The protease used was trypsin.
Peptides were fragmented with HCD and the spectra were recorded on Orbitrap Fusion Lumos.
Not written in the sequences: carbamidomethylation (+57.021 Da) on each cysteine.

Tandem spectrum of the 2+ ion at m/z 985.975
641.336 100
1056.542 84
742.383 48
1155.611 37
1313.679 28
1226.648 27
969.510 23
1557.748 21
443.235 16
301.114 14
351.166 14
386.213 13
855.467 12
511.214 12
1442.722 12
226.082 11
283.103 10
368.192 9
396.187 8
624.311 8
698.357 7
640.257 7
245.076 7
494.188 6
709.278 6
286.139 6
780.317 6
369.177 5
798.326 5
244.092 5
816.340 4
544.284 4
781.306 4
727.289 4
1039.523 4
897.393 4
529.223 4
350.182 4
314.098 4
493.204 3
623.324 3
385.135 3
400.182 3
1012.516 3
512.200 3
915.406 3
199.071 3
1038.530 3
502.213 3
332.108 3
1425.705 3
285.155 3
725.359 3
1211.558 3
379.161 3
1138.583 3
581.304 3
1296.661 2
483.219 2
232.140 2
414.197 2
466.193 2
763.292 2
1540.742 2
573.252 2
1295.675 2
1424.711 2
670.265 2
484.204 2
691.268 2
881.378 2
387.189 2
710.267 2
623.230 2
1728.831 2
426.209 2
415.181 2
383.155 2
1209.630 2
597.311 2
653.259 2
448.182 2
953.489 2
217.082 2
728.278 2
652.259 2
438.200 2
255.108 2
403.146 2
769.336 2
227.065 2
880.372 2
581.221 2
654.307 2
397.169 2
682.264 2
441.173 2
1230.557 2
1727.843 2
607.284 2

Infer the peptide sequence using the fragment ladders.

For the precursor at m/z 985.975 in charge state 2+, the neutral mass is 1969.935 Da.

From a start of water plus a proton (19.018), the y ions read from the C-terminal end:
y2 232.140: +213.122 = a gap consistent with G + R, or N + V
y4 386.213: +154.073 = a gap consistent with G + P
y5 443.235: +57.022 = G
y6 544.284: +101.049 = T
y7 641.336: +97.052 = P
y8 742.383: +101.047 = T
y9 855.467: +113.084 = L/I
y10 969.510: +114.043 = N
y11 1056.542: +87.032 = S
y12 1155.611: +99.069 = V
y13 1226.648: +71.037 = A
y14 1313.679: +87.031 = S
y15 1442.722: +129.043 = E
y16 1557.748: +115.026 = D
y18 1727.843: +170.095 = a gap consistent with A + V, or G + L/I
Interval from the last y ion to the full peptide (MH+): 243.10 = a gap consistent with D + Q, or E + N, or G + W

With a proton (1.007) as the starting point, the b ladder from the N-terminus reads:
b2 244.092: +243.085 = a gap consistent with D + Q, or E + N, or G + W
b3 301.114: +57.022 = G
b4 414.197: +113.083 = L/I
b5 529.223: +115.026 = D
b ion 816.340: +287.117 = a gap consistent with T + W
b ion 915.406: +99.066 = V

Combined: [gap 243.085]GLDESAVSNLTPTG[gap 154.073][gap 213.122]. These steps give only the mass of each gap. Read L as L or I.

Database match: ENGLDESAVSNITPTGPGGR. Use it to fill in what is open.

243.085 = EN (calculated 243.086)
154.073 = PG (calculated 154.074)
213.122 = GR (calculated 213.123)
Whole peptide: calculated 1969.934 Da, measured 1969.935.

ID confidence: 0.99
Assigned peaks: int. ES-H2O = 199.071; int. ES = 217.082; b2-H2O = 226.082; b2-NH3 = 227.065; y2 = 232.140; b2 = 244.092; int. DE = 245.076; b3-H2O = 283.103; int. NGL = 285.155; int. GLD = 286.139; b3 = 301.114; int. DES-H2O = 314.098; int. DES = 332.108; y4 = 386.213; int. ESAV = 387.189; b4-H2O = 396.187; b4-NH3 = 397.169; int. NGLD = 400.182; int. DESA = 403.146; b4 = 414.197; int. GLDE = 415.181; y5-NH3 = 426.209; y5 = 443.235; b5-H2O = 511.214; b5-NH3 = 512.200; b5 = 529.223; y6 = 544.284; y7-H2O = 623.324; y7-NH3 = 624.311; b6-H2O = 640.257; y7 = 641.336; y8-NH3 = 725.359; b7-H2O = 727.289; b7-NH3 = 728.278; y8 = 742.383; b8-H2O = 798.326; b8 = 816.340; y9 = 855.467; b9-H2O = 897.393; b9 = 915.406; y10 = 969.510; y11-H2O = 1038.530; y11-NH3 = 1039.523; y11 = 1056.542; y12-NH3 = 1138.583; y12 = 1155.611; y13-NH3 = 1209.630; b12-H2O = 1211.558; y13 = 1226.648; y14-H2O = 1295.675; y14-NH3 = 1296.661; y14 = 1313.679; y15-H2O = 1424.711; y15-NH3 = 1425.705; y15 = 1442.722; y16 = 1557.748; y18 = 1727.843